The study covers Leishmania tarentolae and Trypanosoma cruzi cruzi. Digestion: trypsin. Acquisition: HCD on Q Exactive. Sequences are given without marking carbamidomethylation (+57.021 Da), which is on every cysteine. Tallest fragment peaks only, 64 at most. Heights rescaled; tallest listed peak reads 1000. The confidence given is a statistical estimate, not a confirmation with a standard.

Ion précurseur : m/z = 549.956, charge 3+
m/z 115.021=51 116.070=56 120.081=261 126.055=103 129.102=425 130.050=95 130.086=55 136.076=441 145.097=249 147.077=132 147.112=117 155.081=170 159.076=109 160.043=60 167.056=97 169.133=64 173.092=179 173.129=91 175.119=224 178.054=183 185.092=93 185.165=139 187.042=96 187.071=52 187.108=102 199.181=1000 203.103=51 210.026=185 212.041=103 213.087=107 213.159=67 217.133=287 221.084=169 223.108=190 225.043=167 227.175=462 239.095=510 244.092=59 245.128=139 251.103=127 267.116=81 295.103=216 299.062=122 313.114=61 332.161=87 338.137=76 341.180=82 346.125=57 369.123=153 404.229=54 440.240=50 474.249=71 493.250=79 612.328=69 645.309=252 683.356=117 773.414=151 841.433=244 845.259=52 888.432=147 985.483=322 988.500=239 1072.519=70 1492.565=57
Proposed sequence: IIVSYSPN[+0.9840]KGNPAMR (99%)
Modifications: deamidation on N8 | Chemical formula: C72H118N20O22S | Matched intensity: 33% | Bond coverage: 8 of 14 | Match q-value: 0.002 | Protein's organism: Leishmania tarentolae | Precursor neutral mass: 1646.846 Da
Explained peaks: 136.076: imm Y; 175.119: y1+; 199.181: a2+; 227.175: b2+; 338.137: internal SYS; 341.180: internal PN[+0.9840]K; 474.249: y4+; 493.250: y9++; 645.309: y6+; 773.414: y7+; 888.432: y8+; 985.483: y9+; 1072.519: y10+